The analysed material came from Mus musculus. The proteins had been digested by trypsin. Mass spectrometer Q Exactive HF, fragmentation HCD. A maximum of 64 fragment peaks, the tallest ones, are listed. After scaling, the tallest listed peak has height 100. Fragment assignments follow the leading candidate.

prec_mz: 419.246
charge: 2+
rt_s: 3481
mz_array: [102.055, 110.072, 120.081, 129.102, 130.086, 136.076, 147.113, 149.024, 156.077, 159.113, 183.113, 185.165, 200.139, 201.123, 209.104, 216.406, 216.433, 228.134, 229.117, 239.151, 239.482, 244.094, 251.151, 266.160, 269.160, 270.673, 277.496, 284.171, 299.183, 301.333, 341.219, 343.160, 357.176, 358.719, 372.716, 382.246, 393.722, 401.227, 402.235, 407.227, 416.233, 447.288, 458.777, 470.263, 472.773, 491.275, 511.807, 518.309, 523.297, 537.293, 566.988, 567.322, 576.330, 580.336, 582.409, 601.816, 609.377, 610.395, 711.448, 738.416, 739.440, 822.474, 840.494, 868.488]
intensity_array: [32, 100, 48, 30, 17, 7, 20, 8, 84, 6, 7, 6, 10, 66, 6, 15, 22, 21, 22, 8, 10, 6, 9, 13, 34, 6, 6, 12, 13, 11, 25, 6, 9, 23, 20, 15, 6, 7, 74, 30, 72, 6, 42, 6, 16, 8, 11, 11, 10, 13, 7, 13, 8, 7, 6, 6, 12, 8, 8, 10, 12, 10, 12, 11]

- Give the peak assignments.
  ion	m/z
y1 +H	156.077
y2 +L	269.160
y3 +L	382.246
y5 +NI	609.377
y6 +E	738.416
b2 +VE	229.117
b3 +N	343.160
y2-H2O	251.151
a2	201.123
int. NIL	341.219
int. ENI	357.176
int. ENIL	470.263
immonium E	102.055
immonium H	110.072

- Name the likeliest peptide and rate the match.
  VENILLH
Reliability: 99%

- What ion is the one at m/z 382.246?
  m/z 382.246, ion y3, the last 3 residues (LLH), charge 1+.

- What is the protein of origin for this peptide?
  AP2-associated protein kinase 1 (Aak1, Q3UHJ0), residues 179 to 185.

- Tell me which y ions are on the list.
  y1, y2, y3, y5 and y6.

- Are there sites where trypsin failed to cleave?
  No site was missed.